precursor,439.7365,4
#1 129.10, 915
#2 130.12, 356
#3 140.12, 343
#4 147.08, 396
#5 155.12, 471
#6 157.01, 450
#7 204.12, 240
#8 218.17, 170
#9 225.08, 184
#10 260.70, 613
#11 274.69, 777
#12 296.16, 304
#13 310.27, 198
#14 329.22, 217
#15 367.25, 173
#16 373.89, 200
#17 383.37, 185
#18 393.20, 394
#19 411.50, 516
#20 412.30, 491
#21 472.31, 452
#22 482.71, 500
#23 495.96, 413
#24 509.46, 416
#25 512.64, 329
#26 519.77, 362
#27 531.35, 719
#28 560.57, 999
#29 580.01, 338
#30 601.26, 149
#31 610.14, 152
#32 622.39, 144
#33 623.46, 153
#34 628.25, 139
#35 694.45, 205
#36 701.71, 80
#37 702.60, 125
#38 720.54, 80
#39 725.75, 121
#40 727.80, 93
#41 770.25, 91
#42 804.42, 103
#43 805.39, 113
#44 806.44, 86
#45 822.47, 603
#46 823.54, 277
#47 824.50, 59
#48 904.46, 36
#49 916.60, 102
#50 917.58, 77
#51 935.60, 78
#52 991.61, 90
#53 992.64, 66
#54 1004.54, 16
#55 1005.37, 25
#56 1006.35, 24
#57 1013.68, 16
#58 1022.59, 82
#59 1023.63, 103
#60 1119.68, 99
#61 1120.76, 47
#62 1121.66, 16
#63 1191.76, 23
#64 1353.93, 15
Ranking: {"QAAASHAPSLPERVHGK": "very high, 99%"}
Modified residues: none | Monoisotopic mass: 1754.9176 Da | Precursor mass error: -0.4 ppm | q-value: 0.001 | Protein match: 480-kDa ankyrinG (Ank3, W6PPR4) | Neutral mass: 1754.917 Da | Residues the ladder does not order: Q1-A2, S5-A7, P11-H15
Peak identities:
#1 129.10, 915 <y1-H2O>
#2 130.12, 356 <unassigned>
#3 140.12, 343 <unassigned>
#4 147.08, 396 <y1>
#5 155.12, 471 <unassigned>
#6 157.01, 450 <unassigned>
#7 204.12, 240 <y2>
#8 218.17, 170 <unassigned>
#9 225.08, 184 <unassigned>
#10 260.70, 613 <unassigned>
#11 274.69, 777 <unassigned>
#12 296.16, 304 <unassigned>
#13 310.27, 198 <unassigned>
#14 329.22, 217 <unassigned>
#15 367.25, 173 <unassigned>
#16 373.89, 200 <y10^3>
#17 383.37, 185 <unassigned>
#18 393.20, 394 <unassigned>
#19 411.50, 516 <b9^2>
#20 412.30, 491 <unassigned>
#21 472.31, 452 <y13^3>
#22 482.71, 500 <unassigned>
#23 495.96, 413 <y14^3>
#24 509.46, 416 <unassigned>
#25 512.64, 329 <unassigned>
#26 519.77, 362 <y15^3>
#27 531.35, 719 <unassigned>
#28 560.57, 999 <y10^2>
#29 580.01, 338 <unassigned>
#30 601.26, 149 <unassigned>
#31 610.14, 152 <unassigned>
#32 622.39, 144 <unassigned>
#33 623.46, 153 <unassigned>
#34 628.25, 139 <unassigned>
#35 694.45, 205 <unassigned>
#36 701.71, 80 <unassigned>
#37 702.60, 125 <unassigned>
#38 720.54, 80 <unassigned>
#39 725.75, 121 <unassigned>
#40 727.80, 93 <unassigned>
#41 770.25, 91 <y15-H2O^2 or y15-NH3^2>
#42 804.42, 103 <y7-H2O or b9-NH3>
#43 805.39, 113 <unassigned>
#44 806.44, 86 <unassigned>
#45 822.47, 603 <y7>
#46 823.54, 277 <y7+i>
#47 824.50, 59 <unassigned>
#48 904.46, 36 <unassigned>
#49 916.60, 102 <unassigned>
#50 917.58, 77 <unassigned>
#51 935.60, 78 <y8>
#52 991.61, 90 <unassigned>
#53 992.64, 66 <unassigned>
#54 1004.54, 16 <unassigned>
#55 1005.37, 25 <unassigned>
#56 1006.35, 24 <unassigned>
#57 1013.68, 16 <unassigned>
#58 1022.59, 82 <y9>
#59 1023.63, 103 <unassigned>
#60 1119.68, 99 <y10>
#61 1120.76, 47 <y10+i>
#62 1121.66, 16 <unassigned>
#63 1191.76, 23 <unassigned>
#64 1353.93, 15 <unassigned>

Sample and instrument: The sample material stems from Mus musculus. The sample: strain: Swiss; material: brain synaptic membrane fraction; time: postnatal day 15. Digestion: trypsin. Run on Orbitrap Fusion, fragmented with HCD. Fragment masses are of low resolution, good to about 0.5 m/z.